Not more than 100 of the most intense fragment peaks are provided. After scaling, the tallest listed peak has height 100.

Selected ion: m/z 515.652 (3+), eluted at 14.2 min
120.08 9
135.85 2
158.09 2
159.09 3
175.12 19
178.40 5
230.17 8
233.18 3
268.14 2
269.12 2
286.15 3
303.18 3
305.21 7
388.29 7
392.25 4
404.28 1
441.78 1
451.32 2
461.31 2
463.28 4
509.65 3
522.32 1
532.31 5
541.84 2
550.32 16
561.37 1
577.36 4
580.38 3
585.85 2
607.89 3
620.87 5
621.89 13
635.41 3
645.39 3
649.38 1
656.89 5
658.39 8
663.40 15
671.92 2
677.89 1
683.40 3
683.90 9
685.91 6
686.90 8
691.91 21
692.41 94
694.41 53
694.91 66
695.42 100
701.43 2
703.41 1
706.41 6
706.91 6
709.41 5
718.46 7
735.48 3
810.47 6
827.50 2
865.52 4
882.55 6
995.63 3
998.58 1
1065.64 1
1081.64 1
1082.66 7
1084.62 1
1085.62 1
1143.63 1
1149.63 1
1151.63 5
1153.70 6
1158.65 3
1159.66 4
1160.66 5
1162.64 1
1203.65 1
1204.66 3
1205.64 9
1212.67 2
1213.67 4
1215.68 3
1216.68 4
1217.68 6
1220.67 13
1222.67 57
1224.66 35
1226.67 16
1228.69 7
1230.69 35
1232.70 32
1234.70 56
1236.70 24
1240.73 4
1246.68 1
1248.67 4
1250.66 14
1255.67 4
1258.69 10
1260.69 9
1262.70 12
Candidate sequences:
1. (tmtpro)-SASLFK(tmtpro)QR: near certain
Modified residues: a TMTpro tag on the N-terminus and a TMTpro tag on K6; Bonds covered: 7 of 7; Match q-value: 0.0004; Observed mass: 1543.934 Da
Peak labels: 175.12 -> y1, 303.18 -> y2, 735.48 -> y3, 882.55 -> y4, 441.78 -> y4(2+), 995.63 -> y5, 1082.66 -> y6, 541.84 -> y6(2+), 1153.70 -> y7, 577.36 -> y7(2+), 392.25 -> b1, 463.28 -> b2, 550.32 -> b3, 663.40 -> b4, 810.47 -> b5, 621.89 -> b6(2+), 158.09 -> y1-NH3, 286.15 -> y2-NH3, 718.46 -> y3-NH3, 865.52 -> y4-NH3, 1065.64 -> y6-NH3, 532.31 -> b3-H2O, 645.39 -> b4-H2O, 522.32 -> a3, 635.41 -> a4, 509.65 -> precursor-H2O(3+), 120.08 -> F immonium, 305.21 -> tag ion

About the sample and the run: The biological source of the sample is Saccharomyces cerevisiae. The sample: strain: W303; material: cells; genotype: wild type; medium: YEPD (yeast extract, peptone, glucose); method: TMT isobaric labelling. Cleavage enzyme: trypsin. Fragmentation type: HCD.